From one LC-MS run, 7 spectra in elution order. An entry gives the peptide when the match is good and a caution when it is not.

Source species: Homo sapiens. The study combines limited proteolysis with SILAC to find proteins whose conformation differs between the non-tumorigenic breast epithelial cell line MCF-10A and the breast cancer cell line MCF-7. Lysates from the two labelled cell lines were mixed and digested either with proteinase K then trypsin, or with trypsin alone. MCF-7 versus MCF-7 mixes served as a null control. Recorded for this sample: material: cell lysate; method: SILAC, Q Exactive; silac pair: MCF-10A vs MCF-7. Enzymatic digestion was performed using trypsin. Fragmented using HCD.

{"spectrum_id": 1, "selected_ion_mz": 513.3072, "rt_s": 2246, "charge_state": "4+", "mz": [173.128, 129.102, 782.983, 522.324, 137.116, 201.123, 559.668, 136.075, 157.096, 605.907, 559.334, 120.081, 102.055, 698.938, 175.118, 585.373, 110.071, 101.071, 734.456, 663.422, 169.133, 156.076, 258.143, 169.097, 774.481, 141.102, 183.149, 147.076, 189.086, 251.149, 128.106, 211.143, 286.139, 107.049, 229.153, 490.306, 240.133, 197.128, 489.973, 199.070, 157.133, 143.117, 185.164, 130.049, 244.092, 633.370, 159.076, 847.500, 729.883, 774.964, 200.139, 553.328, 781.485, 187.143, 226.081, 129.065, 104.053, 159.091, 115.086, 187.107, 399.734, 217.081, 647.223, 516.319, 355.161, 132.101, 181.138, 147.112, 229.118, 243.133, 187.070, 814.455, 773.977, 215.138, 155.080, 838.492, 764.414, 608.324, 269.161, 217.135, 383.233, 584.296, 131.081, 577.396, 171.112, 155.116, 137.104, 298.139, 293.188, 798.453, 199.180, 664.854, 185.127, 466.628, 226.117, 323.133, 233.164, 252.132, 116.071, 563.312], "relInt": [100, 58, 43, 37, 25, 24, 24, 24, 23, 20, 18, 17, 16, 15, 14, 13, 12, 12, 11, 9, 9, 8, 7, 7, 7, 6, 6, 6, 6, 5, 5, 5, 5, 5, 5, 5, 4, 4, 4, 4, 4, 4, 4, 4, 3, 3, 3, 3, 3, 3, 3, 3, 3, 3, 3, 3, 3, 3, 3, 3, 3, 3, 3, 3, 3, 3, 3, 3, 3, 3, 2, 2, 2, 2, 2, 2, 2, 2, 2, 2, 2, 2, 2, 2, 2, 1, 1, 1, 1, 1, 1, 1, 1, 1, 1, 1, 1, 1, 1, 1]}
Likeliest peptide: TVGVEPAADGKGVVVVIKRR [99%]
Chemical formula: C90H160N28O26
Precursor error: -3.0 ppm
Intensity explained: 43%
Peak assignments:
ion	m/z
immonium E	102.055
a2	173.128
y1	175.118
b2	201.123
b3-18	240.133
int ADG	244.092
b3	258.143
int GVE	286.139
int EPA	298.139
int PAAD	355.161
y14(3+)	489.973
y14(3+) 13C	490.306
y15(3+)	522.324
y10(2+)	577.396
y11(2+)	605.907
y12(2+)	663.422
y13(2+)	698.938
y14(2+)	734.456
y15-18(2+)	773.977
y15(2+)	782.983
y16-18(2+)	838.492
y16(2+)	847.500

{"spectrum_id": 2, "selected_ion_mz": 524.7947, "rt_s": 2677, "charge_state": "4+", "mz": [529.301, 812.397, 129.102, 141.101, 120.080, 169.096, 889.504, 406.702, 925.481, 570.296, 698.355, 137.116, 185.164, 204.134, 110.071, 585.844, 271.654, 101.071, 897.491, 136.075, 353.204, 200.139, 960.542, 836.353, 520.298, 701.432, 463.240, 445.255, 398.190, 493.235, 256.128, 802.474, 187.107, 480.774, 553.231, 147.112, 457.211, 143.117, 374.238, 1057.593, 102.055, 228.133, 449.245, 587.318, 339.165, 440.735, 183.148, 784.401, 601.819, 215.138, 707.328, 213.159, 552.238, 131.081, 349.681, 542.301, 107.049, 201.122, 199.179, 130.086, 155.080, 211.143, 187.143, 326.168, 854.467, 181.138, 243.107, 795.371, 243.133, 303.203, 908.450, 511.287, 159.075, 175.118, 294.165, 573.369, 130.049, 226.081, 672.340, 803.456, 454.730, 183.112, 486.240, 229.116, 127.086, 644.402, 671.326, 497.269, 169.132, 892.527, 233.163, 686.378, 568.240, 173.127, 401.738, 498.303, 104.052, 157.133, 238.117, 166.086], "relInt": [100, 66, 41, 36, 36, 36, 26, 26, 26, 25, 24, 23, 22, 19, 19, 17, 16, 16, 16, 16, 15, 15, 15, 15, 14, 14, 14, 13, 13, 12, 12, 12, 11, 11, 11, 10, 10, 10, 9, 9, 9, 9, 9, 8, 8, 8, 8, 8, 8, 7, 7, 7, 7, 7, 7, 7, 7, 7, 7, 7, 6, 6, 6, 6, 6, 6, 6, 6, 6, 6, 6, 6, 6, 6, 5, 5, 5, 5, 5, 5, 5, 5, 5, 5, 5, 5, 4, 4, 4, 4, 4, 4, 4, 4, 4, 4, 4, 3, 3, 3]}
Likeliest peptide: DGRGALQNIIPASTGAAKAVGK via the M+1 peak [90%]
Chemical formula: C89H155N29O29
Intensity explained: 65%
Peak assignments:
ion	m/z
immonium Q	101.071
y1-18	129.102
y1-17	130.086
int AS-28	131.081
int PA-28	141.101
y1	147.112
int AS	159.075
int PA	169.096
int IP-28	183.148
y2-17	187.107
int AK	200.139
y2	204.134
int IP	211.143
int NI	228.133
int PAS-18	238.117
int QN	243.107
int PAS	256.128
y3	303.203
b7(2+)	349.681
y12(3+)	353.204
y4	374.238
b8-17(2+)	398.190
y9(2+)	401.738
b8(2+)	406.702
y10(2+)	445.255
b9-17(2+)	454.730
b5	457.211
b9(2+)	463.240
y11(2+)	480.774
y12-18(2+)	520.298
y12(2+)	529.301
a6	542.301
b6	570.296
y6	573.369
y13(2+)	585.844
y7	644.402
b7	698.355
y8	701.432
a8	784.401
b8-17	795.371
y9	802.474
b8	812.397
y10	889.504
a9	897.491
b9-17	908.450
b9	925.481
y11	960.542
y12	1057.593

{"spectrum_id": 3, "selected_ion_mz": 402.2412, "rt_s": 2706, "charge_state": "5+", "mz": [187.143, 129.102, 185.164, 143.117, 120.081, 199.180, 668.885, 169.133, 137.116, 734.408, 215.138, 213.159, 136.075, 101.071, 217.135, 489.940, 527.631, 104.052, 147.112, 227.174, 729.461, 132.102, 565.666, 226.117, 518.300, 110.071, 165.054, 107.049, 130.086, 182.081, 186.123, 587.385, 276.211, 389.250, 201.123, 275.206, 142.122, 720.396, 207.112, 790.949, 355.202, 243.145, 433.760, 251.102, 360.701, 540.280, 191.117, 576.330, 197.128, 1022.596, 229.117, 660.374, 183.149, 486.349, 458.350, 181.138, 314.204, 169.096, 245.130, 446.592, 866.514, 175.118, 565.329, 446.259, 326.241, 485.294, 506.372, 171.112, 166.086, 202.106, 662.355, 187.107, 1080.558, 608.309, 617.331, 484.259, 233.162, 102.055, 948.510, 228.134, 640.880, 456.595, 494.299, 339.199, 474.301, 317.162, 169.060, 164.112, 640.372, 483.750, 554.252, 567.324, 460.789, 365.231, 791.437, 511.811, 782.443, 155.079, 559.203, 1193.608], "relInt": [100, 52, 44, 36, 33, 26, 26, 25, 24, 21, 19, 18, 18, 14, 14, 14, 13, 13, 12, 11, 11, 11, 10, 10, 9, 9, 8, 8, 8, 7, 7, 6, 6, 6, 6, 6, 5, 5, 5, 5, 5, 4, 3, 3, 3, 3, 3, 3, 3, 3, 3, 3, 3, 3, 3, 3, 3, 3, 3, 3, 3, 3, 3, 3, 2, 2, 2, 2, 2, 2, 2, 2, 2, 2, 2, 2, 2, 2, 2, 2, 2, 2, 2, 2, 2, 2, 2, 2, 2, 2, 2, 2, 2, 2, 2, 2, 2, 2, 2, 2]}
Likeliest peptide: TLVLLMGKEGVHGGLINKK [99%]
Chemical formula: C90H159N25O24S
Precursor error: -0.7 ppm
Intensity explained: 43%
Peak assignments:
ion	m/z
immonium E	102.055
immonium M	104.052
immonium H	110.071
y1-18	129.102
y1-17	130.086
y1	147.112
a2	187.143
b2-18	197.128
b2	215.138
int GGL	228.134
y2	275.206
b3	314.204
int MGK	317.162
int LVL	326.241
y7(2+)	365.231
y3	389.250
y8(2+)	433.760
y13(3+)	446.259
y13(3+) 13C	446.592
y14(3+)	489.940
y10(2+)	511.811
y15(3+)	527.631
y16(3+)	565.329
y11-18(2+)	567.324
y11(2+)	576.330
y12(2+)	640.372
y13-17(2+)	660.374
y13(2+)	668.885
y7	729.461
y14(2+)	734.408
y15-17(2+)	782.443
y15(2+)	790.949
y8	866.514
y10	1022.596

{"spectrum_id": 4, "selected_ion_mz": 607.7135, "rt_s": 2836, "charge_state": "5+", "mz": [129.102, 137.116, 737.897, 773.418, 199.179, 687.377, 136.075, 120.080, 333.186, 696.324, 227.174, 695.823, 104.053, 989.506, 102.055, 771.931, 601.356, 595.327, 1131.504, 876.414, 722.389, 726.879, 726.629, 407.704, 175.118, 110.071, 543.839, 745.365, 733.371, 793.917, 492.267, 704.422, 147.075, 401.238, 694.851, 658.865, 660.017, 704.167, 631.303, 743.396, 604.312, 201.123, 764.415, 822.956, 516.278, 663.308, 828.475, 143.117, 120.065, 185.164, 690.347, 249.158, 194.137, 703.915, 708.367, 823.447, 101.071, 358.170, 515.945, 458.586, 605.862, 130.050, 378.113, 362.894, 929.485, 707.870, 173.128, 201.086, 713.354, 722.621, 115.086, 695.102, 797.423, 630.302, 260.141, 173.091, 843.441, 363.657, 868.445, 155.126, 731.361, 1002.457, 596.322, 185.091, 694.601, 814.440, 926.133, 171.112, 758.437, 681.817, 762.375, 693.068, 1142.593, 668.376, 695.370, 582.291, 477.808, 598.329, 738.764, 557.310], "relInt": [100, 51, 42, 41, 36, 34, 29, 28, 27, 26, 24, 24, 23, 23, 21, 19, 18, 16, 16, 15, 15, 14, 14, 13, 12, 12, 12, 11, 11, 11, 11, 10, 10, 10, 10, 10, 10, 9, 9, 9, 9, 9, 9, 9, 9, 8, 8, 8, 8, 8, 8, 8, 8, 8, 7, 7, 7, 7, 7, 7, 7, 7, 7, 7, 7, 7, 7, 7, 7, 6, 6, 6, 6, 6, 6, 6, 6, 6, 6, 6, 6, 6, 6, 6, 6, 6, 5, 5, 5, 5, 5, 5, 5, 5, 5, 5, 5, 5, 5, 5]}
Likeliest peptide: MKGDYYRYLAEVATGDDKKRIIDSAR [90%]
Chemical formula: C132H212N38O42S
Precursor error: -1.0 ppm
Intensity explained: 35%
Peak assignments:
ion	m/z
immonium E	102.055
immonium M	104.053
immonium Y	136.075
y1	175.118
b2	260.141
y3	333.186
y9(3+)	362.894
y10(3+)	401.238
y12(3+)	458.586
y13(3+)	492.267
y14(3+)	515.945
y14(3+) 13C	516.278
y9(2+)	543.839
y10(2+)	601.356
p-17(5+)	604.312
b10(2+)	631.303
y11(2+)	658.865
y12(2+)	687.377
b11(2+)	695.823
b11(2+) 13C	696.324
y13(2+)	737.897
b12(2+)	745.365
y14-18(2+)	764.415
y14(2+)	773.418
y15-17(2+)	814.440
y15(2+)	822.956
y22(3+)	868.445

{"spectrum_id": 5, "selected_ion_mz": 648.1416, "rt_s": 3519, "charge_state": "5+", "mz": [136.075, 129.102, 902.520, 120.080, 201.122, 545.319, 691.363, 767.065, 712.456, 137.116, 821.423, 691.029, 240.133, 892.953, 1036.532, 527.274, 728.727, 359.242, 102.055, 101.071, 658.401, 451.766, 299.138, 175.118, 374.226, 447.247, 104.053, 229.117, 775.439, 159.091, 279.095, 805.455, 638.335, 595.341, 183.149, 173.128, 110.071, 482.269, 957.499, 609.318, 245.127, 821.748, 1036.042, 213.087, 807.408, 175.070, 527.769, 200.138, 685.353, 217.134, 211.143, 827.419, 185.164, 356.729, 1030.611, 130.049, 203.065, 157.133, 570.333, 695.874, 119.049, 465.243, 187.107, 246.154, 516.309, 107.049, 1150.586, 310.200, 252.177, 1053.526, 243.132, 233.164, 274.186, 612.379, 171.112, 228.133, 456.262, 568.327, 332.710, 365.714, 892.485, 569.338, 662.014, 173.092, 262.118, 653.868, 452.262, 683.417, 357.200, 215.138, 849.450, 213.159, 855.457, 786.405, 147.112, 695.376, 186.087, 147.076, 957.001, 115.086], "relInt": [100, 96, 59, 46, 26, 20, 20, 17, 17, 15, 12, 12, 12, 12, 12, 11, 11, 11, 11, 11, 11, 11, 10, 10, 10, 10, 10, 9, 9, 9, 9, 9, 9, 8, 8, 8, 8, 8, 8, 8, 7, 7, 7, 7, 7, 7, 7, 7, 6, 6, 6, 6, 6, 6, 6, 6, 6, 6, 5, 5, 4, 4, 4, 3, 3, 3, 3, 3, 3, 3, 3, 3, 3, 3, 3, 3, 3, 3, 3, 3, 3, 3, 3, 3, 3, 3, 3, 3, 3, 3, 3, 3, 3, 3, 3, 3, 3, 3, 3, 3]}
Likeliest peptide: KKNLQYYDISAKSNYNFEKPFLWLAR [99%]
Chemical formula: C153H226N38O40
Precursor error: -3.2 ppm
Intensity explained: 65%
Peak assignments:
ion	m/z
immonium Q	101.071
immonium E	102.055
immonium F	120.080
b2(2+)	129.102
immonium Y	136.075
immonium W	159.091
int IS-28	173.128
y1	175.118
int AK	200.138
int IS	201.122
int PF-28	217.134
int NL	228.133
int DI	229.117
int PF	245.127
y2	246.154
int NF	262.118
int YD	279.095
y3	359.242
y7(2+)	451.766
b8(2+)	527.274
y4	545.319
b5	612.379
y15(3+)	638.335
y10(2+)	653.868
y5	658.401
y16(3+)	662.014
y17(3+)	691.029
y17(3+) 13C	691.363
y18(3+)	728.727
y19(3+)	767.065
b6	775.439
y20(3+)	821.423
b14(2+)	827.419
y13(2+)	849.450
y14(2+)	892.953
y7	902.520
y15(2+)	957.001
y8	1030.611
y17(2+)	1036.042
b8	1053.526

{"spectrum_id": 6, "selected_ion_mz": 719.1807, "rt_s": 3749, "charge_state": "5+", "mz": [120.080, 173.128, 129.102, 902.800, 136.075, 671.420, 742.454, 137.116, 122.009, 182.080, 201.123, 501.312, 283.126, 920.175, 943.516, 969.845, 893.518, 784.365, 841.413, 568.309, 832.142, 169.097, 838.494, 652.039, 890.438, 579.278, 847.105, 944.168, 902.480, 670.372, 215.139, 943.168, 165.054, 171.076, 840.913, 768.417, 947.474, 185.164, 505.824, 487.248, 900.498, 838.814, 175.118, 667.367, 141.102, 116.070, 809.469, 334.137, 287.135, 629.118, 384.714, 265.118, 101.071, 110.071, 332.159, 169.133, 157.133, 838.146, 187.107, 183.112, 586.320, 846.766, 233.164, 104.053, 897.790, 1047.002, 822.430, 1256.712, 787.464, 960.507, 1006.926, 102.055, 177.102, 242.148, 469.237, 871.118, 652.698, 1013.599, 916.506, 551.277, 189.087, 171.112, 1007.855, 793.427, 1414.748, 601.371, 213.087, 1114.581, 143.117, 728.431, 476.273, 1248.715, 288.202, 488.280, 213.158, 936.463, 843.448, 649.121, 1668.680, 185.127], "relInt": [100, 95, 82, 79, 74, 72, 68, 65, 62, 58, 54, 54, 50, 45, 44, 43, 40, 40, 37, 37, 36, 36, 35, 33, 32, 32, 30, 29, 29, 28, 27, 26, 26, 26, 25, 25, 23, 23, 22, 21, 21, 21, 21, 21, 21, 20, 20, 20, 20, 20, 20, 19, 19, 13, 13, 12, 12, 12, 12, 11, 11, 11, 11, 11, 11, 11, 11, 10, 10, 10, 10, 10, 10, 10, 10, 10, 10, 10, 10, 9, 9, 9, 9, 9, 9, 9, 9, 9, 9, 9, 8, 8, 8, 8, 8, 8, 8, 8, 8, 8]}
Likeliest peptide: TVTNAVVTVPAYFNDSQRQATKDAGTIAGLNVLR via the M+1 peak [60%]; alternatively TVTNAVVTVPAYFN(deam)DSQRQATKDAGTIAGLNVLR [15%]; alternatively TVTNAVVTVPAYFNDSQRQ(deam)ATKDAGTIAGLNVLR [5%]; alternatively TVTNAVVTVPAYFNDSQ(deam)RQATKDAGTIAGLNVLR [5%]
Peak assignments, assuming the first:
ion	m/z
immonium Q	101.071
immonium F	120.080
immonium Y	136.075
a2	173.128
y1	175.118
b2-18	183.112
b2	201.123
int IAG	242.148
int TNA	287.135
y2	288.202
int PAY	332.159
b5-18	469.237
b5	487.248
y4	501.312
b6-18	568.309
b6	586.320
b7-18	667.367
y6	671.420
y7	742.454
b8-18	768.417
y23(3+)	846.766
y23(3+) 13C	847.105
y25(3+)	902.800
y10	1013.599
y21(2+)	1114.581

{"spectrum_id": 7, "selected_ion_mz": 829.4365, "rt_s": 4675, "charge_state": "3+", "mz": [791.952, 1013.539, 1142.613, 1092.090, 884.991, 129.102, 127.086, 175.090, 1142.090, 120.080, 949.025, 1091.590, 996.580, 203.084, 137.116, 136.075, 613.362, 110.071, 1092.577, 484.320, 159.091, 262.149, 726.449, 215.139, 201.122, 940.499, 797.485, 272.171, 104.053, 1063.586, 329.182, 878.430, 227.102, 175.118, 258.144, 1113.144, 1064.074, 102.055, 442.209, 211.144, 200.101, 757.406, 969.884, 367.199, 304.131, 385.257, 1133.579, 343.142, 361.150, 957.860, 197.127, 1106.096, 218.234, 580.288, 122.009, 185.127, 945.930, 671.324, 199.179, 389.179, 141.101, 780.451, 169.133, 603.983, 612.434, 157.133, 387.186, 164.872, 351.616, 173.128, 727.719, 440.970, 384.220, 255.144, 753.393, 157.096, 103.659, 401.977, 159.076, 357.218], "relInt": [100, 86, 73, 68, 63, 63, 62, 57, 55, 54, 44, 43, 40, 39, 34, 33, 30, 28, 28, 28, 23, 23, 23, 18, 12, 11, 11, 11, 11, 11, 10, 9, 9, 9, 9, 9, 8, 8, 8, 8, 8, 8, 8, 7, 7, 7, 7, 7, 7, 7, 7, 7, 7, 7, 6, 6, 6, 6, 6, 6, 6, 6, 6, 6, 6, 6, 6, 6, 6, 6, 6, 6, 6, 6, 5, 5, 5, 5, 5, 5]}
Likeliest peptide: AMTGVEQWPYRAVAQALEVIPR via the M+1 peak [90%]
Chemical formula: C112H177N31O31S
Intensity explained: 60%
Peak assignments:
ion	m/z
immonium E	102.055
immonium M	104.053
int GV-28	129.102
immonium Y	136.075
int GV	157.096
int AL-28	157.133
int TG	159.076
immonium W	159.091
a2	175.090
y1	175.118
int AL	185.127
int AQ	200.101
b2	203.084
int IP	211.144
y2-17	255.144
int TGV	258.144
y2	272.171
b3	304.131
b4-18	343.142
b4	361.150
int AQAL	384.220
y3	385.257
int TGVE	387.186
b5-18	442.209
y4	484.320
y5	613.362
y6	726.449
y7-17	780.451
y14(2+)	791.952
y7	797.485
y15(2+)	884.991
y16-17(2+)	940.499
y16(2+)	949.025
y9	996.580
y17(2+)	1013.539
y19(2+)	1091.590
y19(2+) 13C	1092.090